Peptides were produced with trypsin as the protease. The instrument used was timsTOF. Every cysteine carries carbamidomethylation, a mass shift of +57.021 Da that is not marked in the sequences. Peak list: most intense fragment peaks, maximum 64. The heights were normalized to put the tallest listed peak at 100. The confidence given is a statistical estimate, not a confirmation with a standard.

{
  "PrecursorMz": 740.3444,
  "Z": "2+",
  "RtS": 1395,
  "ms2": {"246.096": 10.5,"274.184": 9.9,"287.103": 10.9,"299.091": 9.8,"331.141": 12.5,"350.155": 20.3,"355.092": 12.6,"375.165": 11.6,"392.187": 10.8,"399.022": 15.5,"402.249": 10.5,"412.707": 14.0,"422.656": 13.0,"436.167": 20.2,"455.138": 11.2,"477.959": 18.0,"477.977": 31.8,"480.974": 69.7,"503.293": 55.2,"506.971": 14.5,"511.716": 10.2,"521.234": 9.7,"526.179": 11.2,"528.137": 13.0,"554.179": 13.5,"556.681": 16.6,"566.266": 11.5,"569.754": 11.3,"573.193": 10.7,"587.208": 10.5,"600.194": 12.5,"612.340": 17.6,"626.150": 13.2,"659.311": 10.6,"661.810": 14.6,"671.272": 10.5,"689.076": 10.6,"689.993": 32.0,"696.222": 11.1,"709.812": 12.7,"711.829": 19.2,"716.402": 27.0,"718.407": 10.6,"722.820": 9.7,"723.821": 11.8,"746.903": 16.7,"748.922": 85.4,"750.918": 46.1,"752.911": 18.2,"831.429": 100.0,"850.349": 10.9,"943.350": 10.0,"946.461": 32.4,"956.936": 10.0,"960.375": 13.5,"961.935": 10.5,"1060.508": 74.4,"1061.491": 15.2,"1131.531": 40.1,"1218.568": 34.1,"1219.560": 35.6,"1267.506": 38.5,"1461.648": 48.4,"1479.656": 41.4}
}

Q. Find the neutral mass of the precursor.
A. 1478.674 Da, calculated as (m/z − 1.00728) × 2.

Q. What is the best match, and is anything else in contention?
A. FNSANDDNVTQVR (99%)

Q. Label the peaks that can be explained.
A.
- y7, 831.43
- y9, 1060.51
- y4, 503.29
- y10, 1131.53
- y11, 1218.57
- y8, 946.46
- y6, 716.40
- b9-NH3, 960.38
- b3-H2O, 331.14
- y10 2+, 566.27
- y3, 402.25
- y2, 274.18

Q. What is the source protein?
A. Catalase (CAT, P00432), residues 432 to 444.

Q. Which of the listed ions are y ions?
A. y2, y3, y4, y6, y7, y8, y9, y10 and y11.

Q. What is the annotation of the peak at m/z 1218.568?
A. The signal at m/z 1218.568 corresponds to y11, namely the last 11 residues (SANDDNVTQVR), charge 1+.